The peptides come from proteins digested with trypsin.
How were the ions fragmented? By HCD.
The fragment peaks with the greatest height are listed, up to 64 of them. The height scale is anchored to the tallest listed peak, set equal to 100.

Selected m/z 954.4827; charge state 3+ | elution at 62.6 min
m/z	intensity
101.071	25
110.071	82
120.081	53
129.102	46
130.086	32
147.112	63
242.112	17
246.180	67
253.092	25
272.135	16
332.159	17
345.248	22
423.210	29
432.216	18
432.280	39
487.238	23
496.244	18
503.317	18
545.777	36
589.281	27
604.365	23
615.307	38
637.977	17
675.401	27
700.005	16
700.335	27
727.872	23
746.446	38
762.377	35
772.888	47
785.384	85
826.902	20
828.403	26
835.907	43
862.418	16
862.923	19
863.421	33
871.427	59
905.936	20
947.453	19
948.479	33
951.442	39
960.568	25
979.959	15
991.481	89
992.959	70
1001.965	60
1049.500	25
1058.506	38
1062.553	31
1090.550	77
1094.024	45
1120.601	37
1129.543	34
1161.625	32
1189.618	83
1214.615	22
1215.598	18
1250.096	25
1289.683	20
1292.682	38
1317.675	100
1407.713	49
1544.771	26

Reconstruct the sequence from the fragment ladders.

In neutral form, the 3+ precursor at m/z 954.4827 has a mass of 2860.426 Da.

y ladder, read from the C-terminal end, beginning with water plus a proton (19.018):
y1 147.112: +128.094 = K
y2 246.180: +99.068 = V
y3 345.248: +99.068 = V
y4 432.280: +87.032 = S
y5 503.317: +71.037 = A
y6 604.365: +101.048 = T
y7 675.401: +71.036 = A
y? 960.568: +285.167 = a gap that may be V + W (this step gives no order)
y? 1120.601: +160.033 = C(+57.02)
y? 1292.682: +172.081 = a gap that may be A + T (this step gives no order)
y? 1407.713: +115.031 = D
y? 1544.771: +137.058 = H
Taking the last y ion from MH+ leaves 1316.66 = a stretch of undetermined residues

b ions: N-terminus first, starting mass one proton (1.007):
b2 272.135: +271.128 = a gap that may be D + R (this step gives no order)
b? 615.307: +343.172 = a stretch of undetermined residues
b? 762.377: +147.070 = F
b? 863.421: +101.044 = T
b? 991.481: +128.060 = Q
b? 1090.550: +99.069 = V
b? 1189.618: +99.068 = V
b? 1317.675: +128.057 = Q

The steps fix [gap 271.128][gap 343.172]FTQVVQHD[gap 172.081]C(cam)[gap 285.167]ATASVVK, where a mass stands for residues that they leave open.

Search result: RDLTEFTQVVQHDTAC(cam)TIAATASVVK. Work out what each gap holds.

RD weighs 271.128, for the gap of 271.128.
LTE weighs 343.174, for the gap of 343.172.
TA weighs 172.085, for the gap of 172.081.
TIA weighs 285.169, for the gap of 285.167.
The whole peptide comes to 2860.439 Da, against 2860.426 measured.

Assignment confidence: confident
Annotated peaks:
147.112: y1
246.180: y2
345.248: y3
432.280: y4
503.317: y5
604.365: y6
675.401: y7
960.568: y10
1120.601: y11
1292.682: y13
1407.713: y14
1544.771: y15
772.888: y15++
272.135: b2
615.307: b5
762.377: b6
863.421: b7
432.216: b7++
991.481: b8
496.244: b8++
1090.550: b9
545.777: b9++
1189.618: b10
1317.675: b11
727.872: b12++
785.384: b13++
835.907: b14++
871.427: b15++
951.442: b16++
1001.965: b17++
1058.506: b18++
1094.024: b19++
1129.543: b20++
129.102: y1-H2O
130.086: y1-NH3
828.403: y16-NH3++
423.210: b7-H2O++
487.238: b8-H2O++
826.902: b14-H2O++
862.418: b15-H2O++
992.959: b17-H2O++
1049.500: b18-H2O++
1250.096: b23-H2O++
1062.553: a9
1161.625: a10
1289.683: a11
948.479: p-H2O+++
253.092: internal-HD
101.071: imm. Q
110.071: imm. H
120.081: imm. F
862.923: b15-H2O++ isotope